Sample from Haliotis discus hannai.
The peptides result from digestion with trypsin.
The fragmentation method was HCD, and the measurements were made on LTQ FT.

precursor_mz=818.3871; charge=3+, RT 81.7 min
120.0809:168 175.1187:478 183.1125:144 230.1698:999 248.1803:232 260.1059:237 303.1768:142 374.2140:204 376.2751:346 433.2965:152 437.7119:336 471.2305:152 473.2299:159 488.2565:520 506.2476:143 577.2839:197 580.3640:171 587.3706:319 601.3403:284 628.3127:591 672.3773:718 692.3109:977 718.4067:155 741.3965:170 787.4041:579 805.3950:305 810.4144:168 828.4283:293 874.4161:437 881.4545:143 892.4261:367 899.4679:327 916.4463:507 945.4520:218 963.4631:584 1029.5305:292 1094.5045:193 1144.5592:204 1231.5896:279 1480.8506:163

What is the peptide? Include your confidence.
[TMT6plex]-M[Oxidation]EADISAMQSDLEDAINAQR
Estimated probability: 99%
Also possible: n/a

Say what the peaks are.
230.17,tag ion
692.31,b(4)
672.38,y(6)
628.31,b(4)-CH4SO
963.46,b(7)
787.40,y(7)
488.26,y(4)
916.45,y(8)
175.12,y(1)
874.42,b(6)-H2O
892.43,b(6)
899.47,b(7)-CH4SO
805.40,b(5)
828.43,b(6)-CH4SO
1029.53,y(9)
601.34,y(5)
1231.59,y(11)
260.11,int. MQ
945.45,b(7)-H2O
374.21,y(3)
1144.56,y(10)
577.28,b(3)
1094.50,b(8)
741.40,b(5)-CH4SO
471.23,y(4)-NH3
506.25,b(2)
303.18,y(2)

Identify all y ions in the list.
y1, y2, y3, y4, y5, y6, y7, y8, y9, y10 and y11.

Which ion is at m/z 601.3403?
The ion y(5) gives the peak at m/z 601.3403; it corresponds to the last 5 residues (INAQR), charge 1+.

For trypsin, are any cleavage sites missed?
Missed sites: 0.

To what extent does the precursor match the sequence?
Computed m/z 818.3877, giving -0.7 ppm error.